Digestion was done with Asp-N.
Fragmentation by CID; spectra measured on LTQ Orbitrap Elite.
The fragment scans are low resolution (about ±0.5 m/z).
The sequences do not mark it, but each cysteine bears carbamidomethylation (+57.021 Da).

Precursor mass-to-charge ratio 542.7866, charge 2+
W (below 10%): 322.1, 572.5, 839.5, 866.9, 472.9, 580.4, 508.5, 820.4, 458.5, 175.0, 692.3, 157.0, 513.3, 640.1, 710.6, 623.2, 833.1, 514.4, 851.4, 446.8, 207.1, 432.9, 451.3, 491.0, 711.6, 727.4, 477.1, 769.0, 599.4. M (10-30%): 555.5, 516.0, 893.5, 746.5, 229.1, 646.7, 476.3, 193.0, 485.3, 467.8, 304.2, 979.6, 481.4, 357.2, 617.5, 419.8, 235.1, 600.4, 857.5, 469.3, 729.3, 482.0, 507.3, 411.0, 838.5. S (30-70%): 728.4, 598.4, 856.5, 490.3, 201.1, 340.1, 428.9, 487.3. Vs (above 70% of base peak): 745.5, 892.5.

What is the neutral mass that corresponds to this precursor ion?
The m/z less the proton mass (1.00728), all multiplied by 2, is 1083.559 Da.

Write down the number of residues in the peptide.
Length: 9 residues.

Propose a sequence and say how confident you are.
DLQKLFFSS
Estimated probability: 0.99

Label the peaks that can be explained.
{"y2": 193.0, "y3": 340.1, "y4": 487.3, "y5": 600.4, "y6": 728.4, "y7": 856.5, "y7^2": 428.9, "b2": 229.1, "b3": 357.2, "b4": 485.3, "b5": 598.4, "b6": 745.5, "b7": 892.5, "b7^2": 446.8, "b8": 979.6, "b8^2": 490.3, "y2-18": 175.0, "y4-18": 469.3, "y6-18": 710.6, "y7-18": 838.5, "b5-18": 580.4, "b6-18": 727.4, "a2": 201.1, "b5 isotope": 599.4, "y6 isotope": 729.3, "b6 isotope": 746.5, "y7 isotope": 857.5, "b7 isotope": 893.5}